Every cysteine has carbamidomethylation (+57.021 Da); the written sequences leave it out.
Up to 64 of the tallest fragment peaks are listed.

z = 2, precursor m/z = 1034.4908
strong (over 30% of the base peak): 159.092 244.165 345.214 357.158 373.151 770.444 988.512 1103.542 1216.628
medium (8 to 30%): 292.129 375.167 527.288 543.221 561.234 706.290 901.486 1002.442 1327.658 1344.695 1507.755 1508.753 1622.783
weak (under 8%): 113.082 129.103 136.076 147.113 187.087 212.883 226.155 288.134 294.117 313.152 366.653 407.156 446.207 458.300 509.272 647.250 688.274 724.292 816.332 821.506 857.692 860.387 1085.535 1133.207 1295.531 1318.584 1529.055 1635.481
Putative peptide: STWADYQLDSMPSQLTPK, very strong, 99%
Mods: none; Explained intensity: 87%; Cleavages seen: 13 of 17; Species: Homo sapiens; Precursor neutral mass: 2066.967 Da; Stretches of unproven order: S1-W3, P12-Q14
Explained peaks:
m/z 129.103: y1-H2O+
m/z 136.076: immonium Y
m/z 147.113: y1+
m/z 159.092: immonium W
m/z 226.155: y2-H2O+
m/z 244.165: y2+
m/z 288.134: int TW
m/z 292.129: int YQ
m/z 313.152: int PSQ
m/z 345.214: y3+
m/z 357.158: b3-H2O+
m/z 373.151: int WAD
m/z 375.167: b3+
m/z 407.156: int DYQ
m/z 446.207: b4+
m/z 458.300: y4+
m/z 527.288: int PSQLT
m/z 543.221: b5-H2O+
m/z 561.234: b5+
m/z 706.290: b6-H2O+
m/z 724.292: b6+
m/z 770.444: y7+
m/z 901.486: y8+
m/z 988.512: y9+
m/z 1085.535: y10-H2O+
m/z 1103.542: y10+
m/z 1216.628: y11+
m/z 1327.658: y12-NH3+
m/z 1344.695: y12+
m/z 1507.755: y13+
m/z 1508.753: y13+ M+1
m/z 1622.783: y14+

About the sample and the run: The sample material stems from Homo sapiens. Acquired with HCD fragmentation.